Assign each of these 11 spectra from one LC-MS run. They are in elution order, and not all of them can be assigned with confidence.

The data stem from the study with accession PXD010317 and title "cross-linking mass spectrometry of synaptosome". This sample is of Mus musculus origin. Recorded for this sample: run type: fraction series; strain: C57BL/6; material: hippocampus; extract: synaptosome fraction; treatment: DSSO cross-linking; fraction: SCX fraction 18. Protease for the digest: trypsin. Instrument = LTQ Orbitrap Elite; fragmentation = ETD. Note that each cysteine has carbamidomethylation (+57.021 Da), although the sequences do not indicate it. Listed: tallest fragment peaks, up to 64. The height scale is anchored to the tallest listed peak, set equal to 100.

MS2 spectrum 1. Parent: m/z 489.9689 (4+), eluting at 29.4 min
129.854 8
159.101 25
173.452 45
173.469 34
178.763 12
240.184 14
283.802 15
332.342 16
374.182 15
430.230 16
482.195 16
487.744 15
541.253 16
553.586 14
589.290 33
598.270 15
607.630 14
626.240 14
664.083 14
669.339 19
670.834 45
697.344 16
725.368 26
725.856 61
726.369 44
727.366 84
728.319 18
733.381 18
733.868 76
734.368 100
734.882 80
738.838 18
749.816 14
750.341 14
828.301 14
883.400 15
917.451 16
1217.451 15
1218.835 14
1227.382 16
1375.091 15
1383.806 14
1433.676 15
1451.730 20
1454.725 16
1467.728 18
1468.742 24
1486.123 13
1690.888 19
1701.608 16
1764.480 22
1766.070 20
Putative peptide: no peptide assigned

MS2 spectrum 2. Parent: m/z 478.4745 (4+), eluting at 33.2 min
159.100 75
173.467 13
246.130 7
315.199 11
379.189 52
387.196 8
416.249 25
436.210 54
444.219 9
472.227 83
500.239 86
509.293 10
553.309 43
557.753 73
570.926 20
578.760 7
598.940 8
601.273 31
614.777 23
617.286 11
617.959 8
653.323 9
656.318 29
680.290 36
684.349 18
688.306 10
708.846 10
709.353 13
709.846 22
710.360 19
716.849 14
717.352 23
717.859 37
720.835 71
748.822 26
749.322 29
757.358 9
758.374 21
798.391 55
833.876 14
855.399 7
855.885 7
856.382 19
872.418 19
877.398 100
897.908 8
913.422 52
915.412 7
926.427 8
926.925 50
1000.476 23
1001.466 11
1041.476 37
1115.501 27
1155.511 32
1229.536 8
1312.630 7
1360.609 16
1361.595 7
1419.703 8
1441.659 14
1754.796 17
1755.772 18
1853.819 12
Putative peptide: TVPTHMNDQNREEPSR
Chance of being right: 0.99
Calculated mass: 1909.8701 Da; Intensity explained: 71%; Bonds covered: 12 of 15; Taxon: Mus musculus; Stretches of unproven order: T1-P3, E13-P14
What each peak is:
617.286 y5+
159.100 z1+ +R
246.130 z2+ +S
472.227 z4+ +EP
601.273 z5+ +E
379.189 z6++ +R
436.210 z7++ +N
500.239 z8++ +Q
557.753 z9++ +D
614.777 z10++ +N
680.290 z11++ +M
748.822 z12++ +H
315.199 c3+ +TVP
416.249 c4+ +T
553.309 c5+ +H
684.349 c6+ +M
798.391 c7+ +N
913.422 c8+ +D
1041.476 c9+ +Q
1155.511 c10+ +N
656.318 c11++ +R
720.835 c12++ +E
833.876 c14++ +EP
877.398 c15++ +S
758.374 z6+H+
872.418 z7+H+
1000.476 z8+H+
1115.501 z9+H+
749.322 z12++ M+1

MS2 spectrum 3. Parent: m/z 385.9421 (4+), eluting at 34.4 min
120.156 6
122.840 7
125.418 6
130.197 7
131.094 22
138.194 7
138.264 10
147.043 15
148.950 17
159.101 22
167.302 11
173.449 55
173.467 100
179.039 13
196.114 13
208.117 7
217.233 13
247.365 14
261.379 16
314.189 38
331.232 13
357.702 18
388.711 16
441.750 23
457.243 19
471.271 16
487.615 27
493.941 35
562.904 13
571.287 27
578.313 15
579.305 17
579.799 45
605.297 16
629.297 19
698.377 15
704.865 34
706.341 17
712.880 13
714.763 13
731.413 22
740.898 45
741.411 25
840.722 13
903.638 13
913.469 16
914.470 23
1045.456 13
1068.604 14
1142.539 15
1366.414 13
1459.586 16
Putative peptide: none found

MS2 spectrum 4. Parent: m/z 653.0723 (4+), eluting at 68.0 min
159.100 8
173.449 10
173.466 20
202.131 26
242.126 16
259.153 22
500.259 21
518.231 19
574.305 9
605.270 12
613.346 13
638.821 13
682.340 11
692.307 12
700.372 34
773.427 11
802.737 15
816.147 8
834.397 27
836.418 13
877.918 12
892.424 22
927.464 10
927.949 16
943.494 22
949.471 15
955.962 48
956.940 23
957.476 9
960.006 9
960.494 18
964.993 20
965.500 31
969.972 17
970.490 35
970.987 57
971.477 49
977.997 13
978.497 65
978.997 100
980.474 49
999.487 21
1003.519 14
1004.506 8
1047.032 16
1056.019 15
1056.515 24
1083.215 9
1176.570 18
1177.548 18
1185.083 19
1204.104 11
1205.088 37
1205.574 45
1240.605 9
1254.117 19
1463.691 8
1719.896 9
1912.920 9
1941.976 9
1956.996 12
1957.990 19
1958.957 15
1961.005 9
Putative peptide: unknown

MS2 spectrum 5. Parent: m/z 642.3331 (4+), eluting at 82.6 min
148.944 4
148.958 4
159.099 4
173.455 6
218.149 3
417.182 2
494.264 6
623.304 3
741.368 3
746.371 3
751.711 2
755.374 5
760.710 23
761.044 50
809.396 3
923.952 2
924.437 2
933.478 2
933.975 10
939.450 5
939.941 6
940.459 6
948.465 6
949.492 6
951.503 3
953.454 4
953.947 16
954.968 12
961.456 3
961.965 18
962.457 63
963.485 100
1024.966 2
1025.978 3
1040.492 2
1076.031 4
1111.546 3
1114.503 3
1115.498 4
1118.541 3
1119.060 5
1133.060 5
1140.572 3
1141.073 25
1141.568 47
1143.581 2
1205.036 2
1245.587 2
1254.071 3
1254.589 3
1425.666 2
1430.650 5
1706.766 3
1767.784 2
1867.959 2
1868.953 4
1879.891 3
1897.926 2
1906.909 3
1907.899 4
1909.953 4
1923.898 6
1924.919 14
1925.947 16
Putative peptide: no reliable match

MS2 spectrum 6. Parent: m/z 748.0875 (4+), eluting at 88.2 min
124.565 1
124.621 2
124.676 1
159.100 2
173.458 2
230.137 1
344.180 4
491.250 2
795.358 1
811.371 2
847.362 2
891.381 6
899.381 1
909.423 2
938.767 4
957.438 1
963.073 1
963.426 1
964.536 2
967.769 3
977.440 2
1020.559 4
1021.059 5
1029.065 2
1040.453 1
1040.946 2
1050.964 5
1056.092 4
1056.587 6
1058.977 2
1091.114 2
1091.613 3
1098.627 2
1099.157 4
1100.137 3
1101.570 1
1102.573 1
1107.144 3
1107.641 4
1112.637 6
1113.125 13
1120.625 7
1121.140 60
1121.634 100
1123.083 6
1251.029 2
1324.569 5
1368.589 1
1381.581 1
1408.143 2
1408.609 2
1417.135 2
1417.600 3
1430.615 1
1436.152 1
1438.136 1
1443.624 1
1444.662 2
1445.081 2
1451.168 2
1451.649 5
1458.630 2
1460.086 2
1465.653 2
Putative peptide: unidentified

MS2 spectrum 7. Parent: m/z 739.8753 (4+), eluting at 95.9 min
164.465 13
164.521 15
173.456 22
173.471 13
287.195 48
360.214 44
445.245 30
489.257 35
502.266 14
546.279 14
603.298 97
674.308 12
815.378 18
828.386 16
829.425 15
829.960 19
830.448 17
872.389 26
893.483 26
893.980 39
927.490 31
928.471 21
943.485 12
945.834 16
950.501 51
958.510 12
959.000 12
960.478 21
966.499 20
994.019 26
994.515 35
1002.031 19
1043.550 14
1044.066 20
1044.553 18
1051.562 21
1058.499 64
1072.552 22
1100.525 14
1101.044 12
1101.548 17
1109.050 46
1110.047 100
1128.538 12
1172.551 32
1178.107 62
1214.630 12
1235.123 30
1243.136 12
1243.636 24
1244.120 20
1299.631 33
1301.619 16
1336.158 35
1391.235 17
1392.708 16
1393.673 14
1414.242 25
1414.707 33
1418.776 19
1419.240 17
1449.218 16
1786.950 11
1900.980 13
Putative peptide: unidentified

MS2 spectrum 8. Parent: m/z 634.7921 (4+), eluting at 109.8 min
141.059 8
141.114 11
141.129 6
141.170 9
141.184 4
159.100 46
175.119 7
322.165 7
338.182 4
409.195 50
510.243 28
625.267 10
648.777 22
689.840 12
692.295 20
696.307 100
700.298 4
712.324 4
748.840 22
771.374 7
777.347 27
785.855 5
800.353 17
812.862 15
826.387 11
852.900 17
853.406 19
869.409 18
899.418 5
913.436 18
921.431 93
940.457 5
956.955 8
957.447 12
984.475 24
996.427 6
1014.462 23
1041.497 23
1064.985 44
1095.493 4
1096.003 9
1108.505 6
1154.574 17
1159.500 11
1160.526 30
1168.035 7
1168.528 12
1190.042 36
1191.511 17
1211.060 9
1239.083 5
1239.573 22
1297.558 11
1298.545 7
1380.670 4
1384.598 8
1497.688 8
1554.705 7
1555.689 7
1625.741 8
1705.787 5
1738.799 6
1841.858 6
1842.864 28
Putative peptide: no reliable match

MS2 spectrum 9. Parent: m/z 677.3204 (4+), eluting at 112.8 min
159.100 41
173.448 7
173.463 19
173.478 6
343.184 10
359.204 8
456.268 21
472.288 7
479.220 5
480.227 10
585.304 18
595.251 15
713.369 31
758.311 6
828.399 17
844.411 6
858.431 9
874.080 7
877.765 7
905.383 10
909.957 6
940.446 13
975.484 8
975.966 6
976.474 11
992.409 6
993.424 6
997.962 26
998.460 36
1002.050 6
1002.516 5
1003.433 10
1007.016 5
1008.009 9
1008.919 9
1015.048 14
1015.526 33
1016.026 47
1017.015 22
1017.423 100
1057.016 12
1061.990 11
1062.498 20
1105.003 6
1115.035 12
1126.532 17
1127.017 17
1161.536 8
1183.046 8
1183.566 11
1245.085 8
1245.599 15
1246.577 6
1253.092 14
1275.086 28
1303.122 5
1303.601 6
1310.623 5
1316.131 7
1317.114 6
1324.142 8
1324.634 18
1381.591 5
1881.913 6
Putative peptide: no reliable match

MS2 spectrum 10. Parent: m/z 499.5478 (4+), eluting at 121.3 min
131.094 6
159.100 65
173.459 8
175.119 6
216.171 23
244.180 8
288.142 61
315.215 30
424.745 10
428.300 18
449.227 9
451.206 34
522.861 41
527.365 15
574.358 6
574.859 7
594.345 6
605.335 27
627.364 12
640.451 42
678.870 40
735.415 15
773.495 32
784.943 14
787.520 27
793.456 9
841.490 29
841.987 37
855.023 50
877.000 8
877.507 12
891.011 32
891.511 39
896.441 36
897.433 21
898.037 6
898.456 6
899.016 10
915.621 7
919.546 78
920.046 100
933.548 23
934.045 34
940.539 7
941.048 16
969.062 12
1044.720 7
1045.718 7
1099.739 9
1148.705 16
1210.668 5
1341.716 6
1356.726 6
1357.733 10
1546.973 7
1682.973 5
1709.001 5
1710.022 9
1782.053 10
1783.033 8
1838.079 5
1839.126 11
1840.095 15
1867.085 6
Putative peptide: unknown

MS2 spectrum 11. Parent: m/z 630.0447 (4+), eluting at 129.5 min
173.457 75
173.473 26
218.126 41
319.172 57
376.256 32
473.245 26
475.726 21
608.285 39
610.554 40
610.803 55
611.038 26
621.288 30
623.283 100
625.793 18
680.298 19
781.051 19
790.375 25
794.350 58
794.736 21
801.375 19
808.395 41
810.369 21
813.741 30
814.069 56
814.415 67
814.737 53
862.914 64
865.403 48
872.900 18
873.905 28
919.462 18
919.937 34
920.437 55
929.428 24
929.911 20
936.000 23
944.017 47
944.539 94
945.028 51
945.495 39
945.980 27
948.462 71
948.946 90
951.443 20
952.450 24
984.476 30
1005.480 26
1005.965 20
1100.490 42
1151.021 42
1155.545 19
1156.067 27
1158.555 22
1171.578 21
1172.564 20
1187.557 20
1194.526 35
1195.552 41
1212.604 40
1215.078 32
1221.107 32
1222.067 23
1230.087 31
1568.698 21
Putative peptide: no peptide assigned